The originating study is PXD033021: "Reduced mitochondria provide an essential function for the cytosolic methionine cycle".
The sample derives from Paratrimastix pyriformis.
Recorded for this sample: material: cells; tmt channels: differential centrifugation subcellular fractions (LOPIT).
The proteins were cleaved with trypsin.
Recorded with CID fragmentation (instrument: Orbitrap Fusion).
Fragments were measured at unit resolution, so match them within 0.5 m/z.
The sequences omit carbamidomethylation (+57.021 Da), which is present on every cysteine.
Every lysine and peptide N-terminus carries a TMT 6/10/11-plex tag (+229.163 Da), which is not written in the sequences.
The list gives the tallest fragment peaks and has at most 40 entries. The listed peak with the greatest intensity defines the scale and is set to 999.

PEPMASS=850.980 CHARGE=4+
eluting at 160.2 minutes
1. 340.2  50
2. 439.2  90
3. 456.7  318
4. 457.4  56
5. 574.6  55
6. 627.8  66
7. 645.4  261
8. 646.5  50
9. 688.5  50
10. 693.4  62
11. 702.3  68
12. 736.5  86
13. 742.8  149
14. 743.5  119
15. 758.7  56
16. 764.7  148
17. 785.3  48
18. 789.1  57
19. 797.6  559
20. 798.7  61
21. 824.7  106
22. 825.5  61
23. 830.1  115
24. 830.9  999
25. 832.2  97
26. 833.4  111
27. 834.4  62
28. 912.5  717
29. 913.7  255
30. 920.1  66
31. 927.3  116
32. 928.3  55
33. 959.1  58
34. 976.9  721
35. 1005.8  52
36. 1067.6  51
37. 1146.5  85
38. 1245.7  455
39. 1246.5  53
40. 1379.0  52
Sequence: AGLSHDLPAYMVPSAIVPIEVVPLGPN[+0.9840]GK
Match confidence: fairly confident
Elemental formula: C151[13C]8H256N34[15N]2O43S | Matched intensity: 54% | Cleavages seen: 9 of 28 | Residues the ladder does not order: A1-Y10, P13-I16, P18-E20, P23-L24, P26-K29
Peak labels: 340.2 (b2-H2O) | 456.7 (y7^2+) | 627.8 (b10^2+) | 645.4 (y4) | 646.5 (y4 M+1) | 693.4 (b11^2+) | 702.3 (y5) | 742.8 (b12^2+) | 797.6 (y6-H2O) | 798.7 (y6-H2O M+1) | 912.5 (y7) | 913.7 (y7 M+1) | 927.3 (b16^2+) | 959.1 (y17^2+) | 976.9 (b17^2+) | 1146.5 (b20^2+) | 1379.0 (b25^2+)